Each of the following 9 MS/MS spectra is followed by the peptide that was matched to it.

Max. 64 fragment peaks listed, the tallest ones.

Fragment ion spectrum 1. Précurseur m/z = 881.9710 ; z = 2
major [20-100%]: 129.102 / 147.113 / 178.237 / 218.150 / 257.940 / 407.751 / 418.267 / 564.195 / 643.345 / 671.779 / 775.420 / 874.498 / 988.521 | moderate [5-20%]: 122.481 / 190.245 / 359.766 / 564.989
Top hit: KINNSFNAVLEDTVAK
How sure: probable, 90%
PTMs: none; Elemental formula: C77H127N21O26; Intensity explained: 55%
Fragment annotation:
129.102  y1-H2O
218.150  y2
988.521  b9
775.420  y7
874.498  y8
418.267  y4
147.113  y1

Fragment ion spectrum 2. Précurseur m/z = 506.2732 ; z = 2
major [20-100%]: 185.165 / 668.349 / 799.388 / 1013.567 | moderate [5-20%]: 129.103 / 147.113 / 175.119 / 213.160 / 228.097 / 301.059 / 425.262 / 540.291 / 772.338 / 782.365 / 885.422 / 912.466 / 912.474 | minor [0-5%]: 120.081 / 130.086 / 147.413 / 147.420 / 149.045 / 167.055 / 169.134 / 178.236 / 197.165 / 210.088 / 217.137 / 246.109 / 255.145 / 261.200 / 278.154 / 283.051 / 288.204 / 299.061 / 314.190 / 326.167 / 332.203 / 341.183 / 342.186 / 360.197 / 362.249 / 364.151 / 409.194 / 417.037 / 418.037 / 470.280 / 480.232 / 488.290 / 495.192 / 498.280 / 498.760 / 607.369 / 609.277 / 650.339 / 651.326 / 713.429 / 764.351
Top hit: VLMQDHLR
How sure: secure, 99%
PTMs: none; Elemental formula: C43H74N14O12S; Intensity explained: 51%
Fragment annotation:
799.388  y6
668.349  y5
185.165  a2
425.262  y3
912.474  y7
213.160  b2
540.291  y4
175.119  y1
782.365  y6-NH3
651.326  y5-NH3
288.204  y2
326.167  y5-NH3++
650.339  y5-H2O

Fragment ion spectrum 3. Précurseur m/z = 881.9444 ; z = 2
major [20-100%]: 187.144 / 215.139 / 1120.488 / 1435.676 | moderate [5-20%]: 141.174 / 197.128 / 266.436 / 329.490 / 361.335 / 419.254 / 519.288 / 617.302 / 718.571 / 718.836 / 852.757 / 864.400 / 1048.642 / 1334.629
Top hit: TLLTTLADDNADDRTK
How sure: probable, 90%
PTMs: none; Elemental formula: C72H123N21O30; Intensity explained: 65%
Fragment annotation:
1120.488  y10
215.139  b2
187.144  a2
1435.676  y13
519.288  y4
1334.629  y12
197.128  b2-H2O

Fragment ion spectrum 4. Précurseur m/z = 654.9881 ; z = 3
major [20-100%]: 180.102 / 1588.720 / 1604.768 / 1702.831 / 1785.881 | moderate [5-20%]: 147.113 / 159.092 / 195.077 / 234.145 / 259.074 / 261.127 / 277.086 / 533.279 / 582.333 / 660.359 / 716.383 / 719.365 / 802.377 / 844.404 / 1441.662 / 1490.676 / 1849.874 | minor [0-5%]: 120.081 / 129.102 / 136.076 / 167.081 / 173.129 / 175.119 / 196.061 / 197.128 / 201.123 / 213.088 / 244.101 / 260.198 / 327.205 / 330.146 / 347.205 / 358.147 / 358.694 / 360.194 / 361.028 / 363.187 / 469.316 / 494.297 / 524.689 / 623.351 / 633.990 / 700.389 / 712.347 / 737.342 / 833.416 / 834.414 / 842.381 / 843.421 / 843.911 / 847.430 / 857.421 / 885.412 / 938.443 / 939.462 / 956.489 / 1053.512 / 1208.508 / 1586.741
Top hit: LM(ox)VINRDEEQWWTAR
How sure: secure, 99%
PTMs: oxidation on M2; Elemental formula: C86H131N25O26S; Intensity explained: 43%
Fragment annotation:
1702.831  y13
1849.874  y14
802.377  y12++
533.279  y4
261.127  b2
719.365  y5
1490.676  y11
159.092  imm W
1586.741  y12-NH3
347.205  y3
847.430  y6
197.128  b2-CH4SO
175.119  y1
843.421  y13-NH3++
327.205  int. VIN
360.194  b3
737.342  y11-NH3++

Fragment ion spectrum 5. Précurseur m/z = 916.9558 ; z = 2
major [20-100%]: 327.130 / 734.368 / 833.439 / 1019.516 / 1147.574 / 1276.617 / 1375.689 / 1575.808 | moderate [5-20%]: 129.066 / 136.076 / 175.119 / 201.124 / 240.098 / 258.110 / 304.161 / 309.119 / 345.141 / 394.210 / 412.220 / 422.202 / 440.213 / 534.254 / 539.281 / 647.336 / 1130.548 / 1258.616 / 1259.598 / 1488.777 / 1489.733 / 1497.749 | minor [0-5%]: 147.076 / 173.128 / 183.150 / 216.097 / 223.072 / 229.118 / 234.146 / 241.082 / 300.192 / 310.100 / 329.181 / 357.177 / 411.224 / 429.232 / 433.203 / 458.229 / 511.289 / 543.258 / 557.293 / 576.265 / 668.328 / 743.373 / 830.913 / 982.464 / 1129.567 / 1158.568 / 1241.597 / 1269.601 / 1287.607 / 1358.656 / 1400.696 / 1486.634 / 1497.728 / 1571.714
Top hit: EQSLVEQWVSLTEER
How sure: secure, 99%
PTMs: none; Elemental formula: C79H125N21O29; Intensity explained: 85%
Fragment annotation:
1276.617  y10
1375.689  y11
1019.516  y8
1147.574  y9
734.368  y6
833.439  y7
327.130  b3-H2O
1575.808  y13
440.213  b4-H2O
240.098  b2-H2O
258.110  b2
1130.548  y9-NH3
1488.777  y12
534.254  y4
1258.616  y10-H2O
175.119  y1
345.141  b3
539.281  b5-H2O
304.161  y2
201.124  int. SL
1259.598  y10-NH3
647.336  y5
433.203  y3
357.177  int. VEQ
300.192  int. SLV
241.082  b2-NH3
1129.567  y9-H2O
229.118  int. VE
173.128  int. SL-CO
557.293  b5
458.229  b4
1400.696  b12
429.232  int. SLVE
543.258  int. VEQW
982.464  b8-H2O
1358.656  y11-NH3
329.181  int. QSL
216.097  int. QS
668.328  b6-H2O

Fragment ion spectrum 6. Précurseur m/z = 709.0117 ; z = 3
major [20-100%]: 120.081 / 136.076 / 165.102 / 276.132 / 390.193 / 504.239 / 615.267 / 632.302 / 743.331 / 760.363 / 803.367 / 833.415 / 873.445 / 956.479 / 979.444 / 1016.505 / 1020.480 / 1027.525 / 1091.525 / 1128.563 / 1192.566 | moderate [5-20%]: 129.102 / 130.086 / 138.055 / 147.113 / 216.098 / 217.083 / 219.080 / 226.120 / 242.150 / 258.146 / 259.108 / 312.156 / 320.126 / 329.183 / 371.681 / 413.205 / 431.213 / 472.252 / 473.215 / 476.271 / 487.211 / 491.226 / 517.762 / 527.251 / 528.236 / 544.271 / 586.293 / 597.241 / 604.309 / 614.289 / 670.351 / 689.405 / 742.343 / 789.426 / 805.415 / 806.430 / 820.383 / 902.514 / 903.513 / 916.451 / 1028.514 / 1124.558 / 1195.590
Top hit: FQNTLSEITAM(ox)LQQNNEK
How sure: secure, 99%
PTMs: oxidation on M11; Elemental formula: C89H145N25O33S; Intensity explained: 79%
Fragment annotation:
873.445  y7
760.363  y6
120.081  imm F
1020.480  y8
1192.566  y10
632.302  y5
743.331  y6-NH3
276.132  b2
504.239  y4
1091.525  y9
1016.505  b9-H2O
1128.563  y10-CH4SO
615.267  y5-NH3
803.367  b7-NH3
956.479  y8-CH4SO
1027.525  y9-CH4SO
390.193  y3
219.080  int. AM(ox)
742.343  y6-H2O
147.113  y1
259.108  b2-NH3
491.226  b4
586.293  b5-H2O
258.146  y2-H2O
820.383  b7
614.289  y5-H2O
604.309  b5
216.098  int. NT
487.211  y4-NH3
217.083  int. SE
916.451  b8-NH3
129.102  y1-H2O
130.086  y1-NH3
320.126  int. TAM(ox)
371.681  y6-H2O++
473.215  b4-H2O
242.150  int. LQ
431.213  int. TLSE
329.183  int. NTL

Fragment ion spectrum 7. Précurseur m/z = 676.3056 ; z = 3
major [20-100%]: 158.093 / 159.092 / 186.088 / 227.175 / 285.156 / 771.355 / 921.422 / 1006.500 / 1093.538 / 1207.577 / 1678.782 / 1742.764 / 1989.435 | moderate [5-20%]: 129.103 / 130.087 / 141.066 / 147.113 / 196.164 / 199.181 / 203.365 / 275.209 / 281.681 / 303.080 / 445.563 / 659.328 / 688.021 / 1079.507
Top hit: NAVSDWM(ox)NSGESEETVKK
How sure: probable, 90%
PTMs: oxidation on M7; Elemental formula: C83H131N23O34S; Intensity explained: 68%
Fragment annotation:
1742.764  y15
158.093  a2
186.088  b2
1207.577  y11
285.156  b3
1006.500  y9
159.092  imm W
921.422  y16++
1093.538  y10
275.209  y2
129.103  y1-H2O
147.113  y1
130.087  y1-NH3

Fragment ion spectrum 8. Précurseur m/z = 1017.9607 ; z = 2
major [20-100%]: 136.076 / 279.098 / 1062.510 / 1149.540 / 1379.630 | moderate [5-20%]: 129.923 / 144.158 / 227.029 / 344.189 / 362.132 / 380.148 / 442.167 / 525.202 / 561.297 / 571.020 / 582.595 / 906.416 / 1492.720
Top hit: YDYTLTESGVETDAQQSK
How sure: probable, 90%
PTMs: none; Elemental formula: C86H131N21O36; Intensity explained: 90%
Fragment annotation:
1379.630  y13
1149.540  y11
136.076  imm Y
1062.510  y10
279.098  b2
362.132  int. DYT-H2O
525.202  b4-H2O
561.297  y5
906.416  y8
380.148  int. DYT
344.189  y3-H2O
1492.720  y14
442.167  b3

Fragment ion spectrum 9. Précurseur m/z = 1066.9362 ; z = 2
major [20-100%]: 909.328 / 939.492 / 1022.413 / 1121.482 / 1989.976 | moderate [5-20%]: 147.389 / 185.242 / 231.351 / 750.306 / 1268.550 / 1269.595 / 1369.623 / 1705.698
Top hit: SSDEPM(ox)TTFVLC(cam)NEC(cam)GNR
How sure: probable, 90%
PTMs: oxidation on M6, carbamidomethylation on C12 and carbamidomethylation on C15; Elemental formula: C84H133N25O34S3; Intensity explained: 39%
Fragment annotation:
1022.413  y8
909.328  y7
1121.482  y9
1268.550  y10

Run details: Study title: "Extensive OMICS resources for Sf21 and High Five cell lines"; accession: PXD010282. The study's record names Spodoptera frugiperda and Trichoplusia ni. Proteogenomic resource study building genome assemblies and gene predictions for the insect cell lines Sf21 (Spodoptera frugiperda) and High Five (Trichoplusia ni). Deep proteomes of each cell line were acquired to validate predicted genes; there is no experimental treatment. Proteins were proteolysed with trypsin. These are deconvoluted peaks, so an ion of higher charge, the precursor included, can appear at its 1+ m/z.